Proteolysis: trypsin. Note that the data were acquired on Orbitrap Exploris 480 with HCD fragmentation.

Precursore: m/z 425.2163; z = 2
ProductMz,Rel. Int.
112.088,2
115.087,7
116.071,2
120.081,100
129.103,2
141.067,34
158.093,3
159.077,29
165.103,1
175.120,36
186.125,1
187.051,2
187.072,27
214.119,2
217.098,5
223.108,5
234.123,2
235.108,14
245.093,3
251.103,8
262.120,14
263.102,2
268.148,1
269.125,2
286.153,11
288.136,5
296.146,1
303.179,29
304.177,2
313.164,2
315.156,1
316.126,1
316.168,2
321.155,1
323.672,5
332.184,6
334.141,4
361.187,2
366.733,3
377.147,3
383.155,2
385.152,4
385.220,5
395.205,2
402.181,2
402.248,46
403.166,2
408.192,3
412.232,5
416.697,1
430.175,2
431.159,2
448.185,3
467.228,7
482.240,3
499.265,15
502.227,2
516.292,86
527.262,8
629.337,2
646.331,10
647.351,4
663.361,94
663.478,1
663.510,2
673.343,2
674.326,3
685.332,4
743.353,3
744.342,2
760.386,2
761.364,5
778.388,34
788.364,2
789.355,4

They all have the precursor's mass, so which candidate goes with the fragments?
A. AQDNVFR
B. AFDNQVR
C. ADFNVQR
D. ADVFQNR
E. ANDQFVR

C fits best. b and y ions matched: 3 for A, 6 for B, 10 for C, 5 for D and 2 for E.

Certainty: 0.99
Assigned peaks:
  175.120 y1
  303.179 y2
  402.248 y3
  516.292 y4
  663.361 y5
  332.184 y5²⁺
  778.388 y6
  187.072 b2
  334.141 b3
  448.185 b4
  158.093 y1-NH3
  286.153 y2-NH3
  385.220 y3-NH3
  499.265 y4-NH3
  646.331 y5-NH3
  323.672 y5-NH3²⁺
  761.364 y6-NH3
  430.175 b4-H2O
  431.159 b4-NH3
  159.077 a2
  186.125 internal NV-CO
  214.119 internal NV
  234.123 internal FN-CO
  235.108 internal DF-CO
  262.120 internal FN
  263.102 internal DF
  361.187 internal FNV
  377.147 internal DFN
  112.088 imm R-NH3
  120.081 imm F